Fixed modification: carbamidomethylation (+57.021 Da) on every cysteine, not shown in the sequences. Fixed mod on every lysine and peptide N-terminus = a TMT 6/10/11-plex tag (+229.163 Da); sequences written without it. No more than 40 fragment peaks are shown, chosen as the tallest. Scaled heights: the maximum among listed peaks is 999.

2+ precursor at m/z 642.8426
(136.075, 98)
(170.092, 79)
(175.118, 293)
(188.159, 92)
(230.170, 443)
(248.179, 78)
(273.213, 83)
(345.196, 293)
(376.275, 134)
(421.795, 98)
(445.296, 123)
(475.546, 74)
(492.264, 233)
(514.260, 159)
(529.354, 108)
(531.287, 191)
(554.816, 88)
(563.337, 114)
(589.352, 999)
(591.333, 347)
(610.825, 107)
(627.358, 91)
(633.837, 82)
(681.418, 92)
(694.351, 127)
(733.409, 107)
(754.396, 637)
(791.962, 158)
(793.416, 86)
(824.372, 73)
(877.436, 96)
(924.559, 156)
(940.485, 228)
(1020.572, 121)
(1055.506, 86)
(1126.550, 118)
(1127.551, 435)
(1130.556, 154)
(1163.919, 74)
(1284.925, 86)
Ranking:
1. DFVYPTSAR, 0.99
Calculated monoisotopic mass: 1283.6713 Da | Backbone bonds with an ion: 5 of 8 | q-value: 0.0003 | Measured neutral mass: 1283.671 Da | Residues the ladder does not order: P5-A8
Fragment assignments: immonium Y = 136.075, y1 = 175.118, tag ion = 230.170, b1 = 345.196, b2 = 492.264, y5-NH3 = 514.260, y5 = 531.287, a3 = 563.337, b3 = 591.333, precursor-H2O^2 = 633.837, y6 = 694.351, b4 = 754.396, y7 = 793.416, y8 = 940.485

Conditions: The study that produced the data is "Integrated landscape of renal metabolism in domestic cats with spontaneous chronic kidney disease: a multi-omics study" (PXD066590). The sample was obtained from Felis catus. The proteins had been digested by trypsin. Instrument | Orbitrap Fusion Lumos.